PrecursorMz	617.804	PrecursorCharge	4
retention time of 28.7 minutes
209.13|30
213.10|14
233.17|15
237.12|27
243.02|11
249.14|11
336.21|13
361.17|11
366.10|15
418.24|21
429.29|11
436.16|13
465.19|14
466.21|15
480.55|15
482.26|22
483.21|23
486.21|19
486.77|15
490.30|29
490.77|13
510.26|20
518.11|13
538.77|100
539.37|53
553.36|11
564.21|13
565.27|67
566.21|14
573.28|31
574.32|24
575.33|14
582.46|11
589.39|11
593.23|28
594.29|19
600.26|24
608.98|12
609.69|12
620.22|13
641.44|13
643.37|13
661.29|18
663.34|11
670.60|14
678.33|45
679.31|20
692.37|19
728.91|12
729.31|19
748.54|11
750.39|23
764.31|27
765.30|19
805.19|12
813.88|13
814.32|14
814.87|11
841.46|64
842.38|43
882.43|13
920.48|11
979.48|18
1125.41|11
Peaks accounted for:
679.31,y5
842.38,y6 +Y
237.12,b2 +HV
366.10,b3 +E
465.19,b4 +V
233.17,b4(2+)
692.37,b6 +QV
643.37,b11(2+)
728.91,b13(2+) +GN
764.31,b14(2+) +A
813.88,b15(2+) +V
209.13,a2
565.27,a5
593.23,b5 or y15(3+)
661.29,y5-H2O or y11(2+)
First choice: HVEVQVFGDHHGNAVYLFERD
Confidence: 0.90
Could also be: none close
Cleavages seen: 9 of 20
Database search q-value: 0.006
Protein: Methylcrotonoyl-CoA carboxylase subunit alpha, mitochondrial (MCCC1, Q96RQ3)
Protein positions: 255-275
Order not fixed by the main ion series: H1-V2, Q5-V6, F7-H11, G12-N13, L17-D21

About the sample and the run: This one is from Homo sapiens. Sample details: strain: HEK293A; material: cells; genotype: co-transfected NTD-RRP1B and CTD-PP1g split TurboID; treatment: biotin labeling; time: 4 h biotin labeling; extract: streptavidin affinity purification, on-bead digestion. The proteins underwent trypsin digestion. Setup: LTQ Orbitrap, HCD. Fragment m/z values are accurate only to about 0.5.